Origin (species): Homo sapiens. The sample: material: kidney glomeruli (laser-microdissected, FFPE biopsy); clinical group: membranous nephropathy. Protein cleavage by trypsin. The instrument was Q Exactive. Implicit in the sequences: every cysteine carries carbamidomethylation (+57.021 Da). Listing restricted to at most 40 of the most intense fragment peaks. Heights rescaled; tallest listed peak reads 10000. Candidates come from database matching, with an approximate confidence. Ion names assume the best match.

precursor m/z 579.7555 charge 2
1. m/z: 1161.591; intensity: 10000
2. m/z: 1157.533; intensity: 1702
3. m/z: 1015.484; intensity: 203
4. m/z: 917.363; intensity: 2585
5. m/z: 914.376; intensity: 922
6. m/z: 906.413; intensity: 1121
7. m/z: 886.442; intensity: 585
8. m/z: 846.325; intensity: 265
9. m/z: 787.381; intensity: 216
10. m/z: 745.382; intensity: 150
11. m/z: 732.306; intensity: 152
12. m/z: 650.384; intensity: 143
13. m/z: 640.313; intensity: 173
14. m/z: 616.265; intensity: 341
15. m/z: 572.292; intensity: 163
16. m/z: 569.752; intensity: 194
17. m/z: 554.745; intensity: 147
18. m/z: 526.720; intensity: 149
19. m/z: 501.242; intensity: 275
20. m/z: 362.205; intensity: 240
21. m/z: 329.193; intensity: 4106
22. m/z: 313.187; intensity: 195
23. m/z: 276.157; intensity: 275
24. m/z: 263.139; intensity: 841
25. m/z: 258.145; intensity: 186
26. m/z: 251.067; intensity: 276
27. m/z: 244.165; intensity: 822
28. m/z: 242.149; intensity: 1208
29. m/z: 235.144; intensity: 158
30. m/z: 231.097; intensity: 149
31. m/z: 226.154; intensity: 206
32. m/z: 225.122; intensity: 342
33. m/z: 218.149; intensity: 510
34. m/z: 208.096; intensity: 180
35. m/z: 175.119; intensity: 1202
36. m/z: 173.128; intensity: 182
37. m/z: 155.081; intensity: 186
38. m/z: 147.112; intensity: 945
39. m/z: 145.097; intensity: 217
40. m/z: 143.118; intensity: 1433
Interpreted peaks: y1 = 175.12; y3 = 329.19; y5 = 501.24; y6 = 616.27; y8 = 846.33; y9 = 917.36; b2 = 242.15; b3 = 313.19; b2-NH3 = 225.12
Assignment: LQADDN(deam)GDPGR
Estimated probability: 0.99
PTMs: deamidation on N6 | Calculated monoisotopic mass: 1157.4949 Da | Error: +1.3 ppm | Explained intensity: 32% | Bond coverage: 6 of 10 | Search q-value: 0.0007 | Protein: Fibroleukin (FGL2, Q14314) | Order not fixed by the main ion series: L1-Q2, G7-D8, P9-G10